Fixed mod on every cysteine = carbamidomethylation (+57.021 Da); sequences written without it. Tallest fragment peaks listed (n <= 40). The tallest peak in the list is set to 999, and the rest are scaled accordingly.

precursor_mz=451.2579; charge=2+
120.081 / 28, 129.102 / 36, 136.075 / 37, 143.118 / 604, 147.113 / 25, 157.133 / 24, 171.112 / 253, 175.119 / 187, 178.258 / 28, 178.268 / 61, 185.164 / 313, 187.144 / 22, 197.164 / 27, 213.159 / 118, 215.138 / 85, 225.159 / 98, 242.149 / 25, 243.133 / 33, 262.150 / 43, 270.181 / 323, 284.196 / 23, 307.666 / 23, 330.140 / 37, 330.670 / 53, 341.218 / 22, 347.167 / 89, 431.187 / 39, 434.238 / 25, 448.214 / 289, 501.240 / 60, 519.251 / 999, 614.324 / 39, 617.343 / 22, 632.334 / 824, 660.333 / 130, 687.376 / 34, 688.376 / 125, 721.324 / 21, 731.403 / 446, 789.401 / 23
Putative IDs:
1. GIVIATGDR - 0.99
Modified residues: none | Formula: C38H68N12O13 | Monoisotopic mass: 900.5029 Da | Precursor error: -1.8 ppm | Explained intensity: 82% | Cleavages seen: 6 of 8 | Neutral mass: 900.501 Da
Assigned peaks: a2 (143.118) | b2 (171.112) | y1 (175.119) | internal IV-CO (185.164) | internal IV (213.159) | b3 (270.181) | internal VIA (284.196) | y6-H2O^2+ (307.666) | y3-NH3 (330.140) | y3 (347.167) | y4-NH3 (431.187) | y4 (448.214) | y5-H2O (501.240) | y5 (519.251) | y6-H2O (614.324) | y6 (632.334) | y7 (731.403)

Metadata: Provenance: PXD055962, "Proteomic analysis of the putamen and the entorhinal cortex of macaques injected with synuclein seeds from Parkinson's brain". Recorded for this sample: organism: Papio (baboon). Proteins were cut into peptides with trypsin. Peptides were fragmented with HCD and the spectra were recorded on Orbitrap Fusion Lumos.